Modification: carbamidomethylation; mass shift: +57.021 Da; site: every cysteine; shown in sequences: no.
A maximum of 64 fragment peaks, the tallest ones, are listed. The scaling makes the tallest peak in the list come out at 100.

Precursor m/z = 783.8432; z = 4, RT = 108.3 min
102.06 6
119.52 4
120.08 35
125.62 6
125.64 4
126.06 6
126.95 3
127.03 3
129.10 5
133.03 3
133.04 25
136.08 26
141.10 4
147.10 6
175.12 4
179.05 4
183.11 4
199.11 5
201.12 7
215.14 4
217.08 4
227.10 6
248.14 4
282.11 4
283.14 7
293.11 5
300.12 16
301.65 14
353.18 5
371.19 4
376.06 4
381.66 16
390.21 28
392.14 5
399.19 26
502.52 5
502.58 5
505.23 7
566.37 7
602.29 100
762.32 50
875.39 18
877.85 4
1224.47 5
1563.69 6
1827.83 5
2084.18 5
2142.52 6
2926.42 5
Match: ESTVFEDLSDEAERDEYELLCPDNTR, probability 0.90
Modifications: only the fixed ones; Theoretical neutral mass: 3131.3513 Da; Backbone bonds with an ion: 7 of 25; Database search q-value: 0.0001; Protein: Lactotransferrin (LTF, P02788); Position in protein: 230-255; Protein's organism: Homo sapiens; Residues whose order the peaks leave open: E1-S2, T3-L19, N24-T25
Identified fragments:
102.06 6 a1
119.52 4 none
120.08 35 immonium F
125.62 6 none
125.64 4 none
126.06 6 none
126.95 3 none
127.03 3 none
129.10 5 none
133.03 3 none
133.04 25 immonium C(cam)
136.08 26 immonium Y
141.10 4 none
147.10 6 none
175.12 4 y1
179.05 4 none
183.11 4 internal TV-H2O
199.11 5 none
201.12 7 internal TV
215.14 4 none
217.08 4 b2
227.10 6 none
248.14 4 none
282.11 4 none
283.14 7 none
293.11 5 internal EY
300.12 16 b3-H2O
301.65 14 y5++
353.18 5 none
371.19 4 none
376.06 4 none
381.66 16 y6++
390.21 28 y3
392.14 5 internal FED
399.19 26 b4-H2O
502.52 5 none
502.58 5 none
505.23 7 y4
566.37 7 none
602.29 100 y5
762.32 50 y6
875.39 18 y7
877.85 4 none
1224.47 5 none
1563.69 6 none
1827.83 5 none
2084.18 5 none
2142.52 6 none
2926.42 5 none

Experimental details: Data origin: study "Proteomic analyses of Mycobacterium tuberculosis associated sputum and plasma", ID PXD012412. Species in the dataset: Mycobacterium tuberculosis and Homo sapiens. The sample: extract: FASP tryptic digest. Enzyme: trypsin. These are HCD spectra acquired on Q Exactive.